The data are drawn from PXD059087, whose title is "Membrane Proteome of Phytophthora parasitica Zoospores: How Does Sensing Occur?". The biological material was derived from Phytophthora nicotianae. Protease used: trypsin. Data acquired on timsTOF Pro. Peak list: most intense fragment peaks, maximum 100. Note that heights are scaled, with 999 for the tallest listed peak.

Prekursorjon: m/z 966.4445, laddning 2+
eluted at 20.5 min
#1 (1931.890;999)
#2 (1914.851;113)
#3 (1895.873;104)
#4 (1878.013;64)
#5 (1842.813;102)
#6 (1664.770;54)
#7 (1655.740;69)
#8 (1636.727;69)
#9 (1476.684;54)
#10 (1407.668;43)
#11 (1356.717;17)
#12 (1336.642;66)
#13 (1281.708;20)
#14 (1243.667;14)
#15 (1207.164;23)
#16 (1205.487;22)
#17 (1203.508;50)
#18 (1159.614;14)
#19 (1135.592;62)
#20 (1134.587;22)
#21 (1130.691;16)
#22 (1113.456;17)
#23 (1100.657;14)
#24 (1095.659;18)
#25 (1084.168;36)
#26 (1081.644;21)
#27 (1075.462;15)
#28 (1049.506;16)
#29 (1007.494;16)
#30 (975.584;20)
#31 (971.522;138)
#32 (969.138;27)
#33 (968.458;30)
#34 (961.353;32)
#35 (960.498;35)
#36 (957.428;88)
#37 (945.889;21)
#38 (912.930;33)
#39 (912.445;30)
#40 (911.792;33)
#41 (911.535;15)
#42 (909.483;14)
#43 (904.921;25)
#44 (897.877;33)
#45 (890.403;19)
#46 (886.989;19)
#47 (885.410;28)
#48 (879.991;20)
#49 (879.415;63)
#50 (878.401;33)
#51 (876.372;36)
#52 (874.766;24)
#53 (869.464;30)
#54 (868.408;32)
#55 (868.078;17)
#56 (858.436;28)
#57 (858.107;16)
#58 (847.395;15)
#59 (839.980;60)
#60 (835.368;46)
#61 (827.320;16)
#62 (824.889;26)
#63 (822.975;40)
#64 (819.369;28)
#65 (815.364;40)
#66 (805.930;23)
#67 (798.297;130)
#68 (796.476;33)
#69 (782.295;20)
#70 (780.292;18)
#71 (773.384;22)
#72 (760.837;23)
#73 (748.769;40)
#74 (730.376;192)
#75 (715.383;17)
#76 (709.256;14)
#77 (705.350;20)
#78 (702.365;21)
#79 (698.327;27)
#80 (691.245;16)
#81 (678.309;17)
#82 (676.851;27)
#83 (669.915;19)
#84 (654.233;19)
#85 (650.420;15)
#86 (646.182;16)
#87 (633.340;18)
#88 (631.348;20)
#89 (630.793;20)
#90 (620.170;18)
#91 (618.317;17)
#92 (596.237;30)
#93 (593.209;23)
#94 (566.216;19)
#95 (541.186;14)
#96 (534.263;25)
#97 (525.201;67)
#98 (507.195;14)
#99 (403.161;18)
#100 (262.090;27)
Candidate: KADGSATVQLYSDASC[Carbamidomethyl]TSA
How sure: 0.90
Elemental formula: C78H126N22O33S
Theoretical neutral mass: 1930.8578 Da
Share of listed intensity explained: 25%
Cleavages seen: 8 of 18
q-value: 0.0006
Source protein: Uncharacterized protein (L914_08396, W2NFS7)
Location: 863-881
Taxon: Phytophthora nicotianae
Observed mass: 1930.874 Da
Cleavage: one end was not made by the enzyme
Residues the ladder does not order: K1-V8, S12-D13, S15-T17
Labelled peaks:
  507.195 y(5)-H2O
  525.201 y(5)
  596.237 y(6)
  730.376 b(8)
  780.292 y(8)-H2O
  798.297 y(8)
  819.369 b(16)-NH3(2+)
  858.436 b(9)
  878.401 b(17)(2+)
  957.428 parent-H2O(2+)
  961.353 y(9)
  971.522 b(10)
  1134.587 b(11)
  1336.642 b(13)
  1407.668 b(14)
  1636.727 b(16)-H2O
  1842.813 b(18)